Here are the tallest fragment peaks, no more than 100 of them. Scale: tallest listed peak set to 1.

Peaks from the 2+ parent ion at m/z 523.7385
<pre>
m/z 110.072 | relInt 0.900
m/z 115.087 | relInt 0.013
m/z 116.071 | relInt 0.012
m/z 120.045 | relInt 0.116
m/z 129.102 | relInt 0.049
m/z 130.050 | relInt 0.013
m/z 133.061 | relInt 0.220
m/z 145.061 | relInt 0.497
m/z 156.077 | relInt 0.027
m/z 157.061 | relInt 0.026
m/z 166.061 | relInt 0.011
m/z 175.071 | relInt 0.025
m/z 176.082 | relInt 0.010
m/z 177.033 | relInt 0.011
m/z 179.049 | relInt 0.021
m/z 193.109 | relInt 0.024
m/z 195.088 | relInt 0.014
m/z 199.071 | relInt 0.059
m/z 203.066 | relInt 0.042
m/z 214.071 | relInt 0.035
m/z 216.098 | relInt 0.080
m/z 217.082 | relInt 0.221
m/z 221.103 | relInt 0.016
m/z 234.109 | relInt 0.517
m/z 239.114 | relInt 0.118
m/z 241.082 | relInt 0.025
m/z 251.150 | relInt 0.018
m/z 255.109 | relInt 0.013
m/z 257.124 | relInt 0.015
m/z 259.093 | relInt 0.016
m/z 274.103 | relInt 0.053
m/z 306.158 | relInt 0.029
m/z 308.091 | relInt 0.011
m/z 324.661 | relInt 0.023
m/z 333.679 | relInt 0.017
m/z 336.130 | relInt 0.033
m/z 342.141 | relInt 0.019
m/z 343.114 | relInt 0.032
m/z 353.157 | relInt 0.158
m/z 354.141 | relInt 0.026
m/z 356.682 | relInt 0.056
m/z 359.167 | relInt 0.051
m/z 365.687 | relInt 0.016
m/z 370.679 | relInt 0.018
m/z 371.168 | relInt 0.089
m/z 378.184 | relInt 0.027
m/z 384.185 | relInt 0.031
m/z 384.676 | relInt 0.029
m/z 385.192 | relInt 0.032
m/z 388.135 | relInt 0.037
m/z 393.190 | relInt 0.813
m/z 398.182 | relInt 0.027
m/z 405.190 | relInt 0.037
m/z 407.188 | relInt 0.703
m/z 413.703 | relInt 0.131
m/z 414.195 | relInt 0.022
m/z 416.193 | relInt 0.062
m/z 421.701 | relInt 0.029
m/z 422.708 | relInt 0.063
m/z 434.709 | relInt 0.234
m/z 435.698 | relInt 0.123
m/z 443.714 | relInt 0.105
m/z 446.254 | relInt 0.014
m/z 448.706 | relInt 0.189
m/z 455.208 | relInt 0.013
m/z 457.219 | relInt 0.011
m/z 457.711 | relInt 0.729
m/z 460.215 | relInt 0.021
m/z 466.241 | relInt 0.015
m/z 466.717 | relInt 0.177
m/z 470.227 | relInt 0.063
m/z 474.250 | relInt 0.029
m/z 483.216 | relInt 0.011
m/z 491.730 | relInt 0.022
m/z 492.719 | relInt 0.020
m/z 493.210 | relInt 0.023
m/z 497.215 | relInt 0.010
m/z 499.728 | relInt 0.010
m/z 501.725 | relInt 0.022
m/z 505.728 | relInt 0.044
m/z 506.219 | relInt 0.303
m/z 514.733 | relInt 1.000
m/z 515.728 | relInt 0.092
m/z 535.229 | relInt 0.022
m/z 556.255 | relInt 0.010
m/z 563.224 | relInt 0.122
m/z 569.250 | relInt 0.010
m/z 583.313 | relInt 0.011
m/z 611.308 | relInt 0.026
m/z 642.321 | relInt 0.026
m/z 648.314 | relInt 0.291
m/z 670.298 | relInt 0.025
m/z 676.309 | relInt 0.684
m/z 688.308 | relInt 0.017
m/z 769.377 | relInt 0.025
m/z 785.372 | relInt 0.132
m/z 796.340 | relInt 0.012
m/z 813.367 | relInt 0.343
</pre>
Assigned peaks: 133.061 [y1 +N], 234.109 [y2 +T], 371.168 [y3 +H], 688.308 [y6 +TCI], 422.708 [y7++ +R], 203.066 [b2 +SD], 359.167 [b3 +R], 460.215 [b4 +T], 563.224 [b5 +C], 676.309 [b6 +I], 813.367 [b7 +H], 407.188 [b7++], 457.711 [b8++ +T], 216.098 [y2-H2O], 217.082 [y2-NH3], 353.157 [y3-H2O], 354.141 [y3-NH3], 466.241 [y4-H2O], 569.250 [y5-H2O], 670.298 [y6-H2O], 413.703 [y7-H2O++], 414.195 [y7-NH3++], 342.141 [b3-NH3], 796.340 [b7-NH3], 398.182 [b7-H2O++], 448.706 [b8-H2O++], 175.071 [a2], 535.229 [a5], 648.314 [a6], 785.372 [a7], 514.733 [precursor-H2O++], 221.103 [int HT-H2O], 239.114 [int HT], 251.150 [int IH], 455.208 [int TCIH], 474.250 [int RTCI], 110.072 [imm H]
Peptide: SDRTCIHTN
Conf.: confident, 99%
Formula: C40H67N15O16S
Calculated mass: 1045.4611 Da
Mass error: +1.3 ppm
Share of listed intensity explained: 65%
Organism: Mus musculus
Stretches of unproven order: S1-D2

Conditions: Sample from Mus musculus. These peptides were analyzed without prior protease digestion. Spectra were acquired by HCD fragmentation.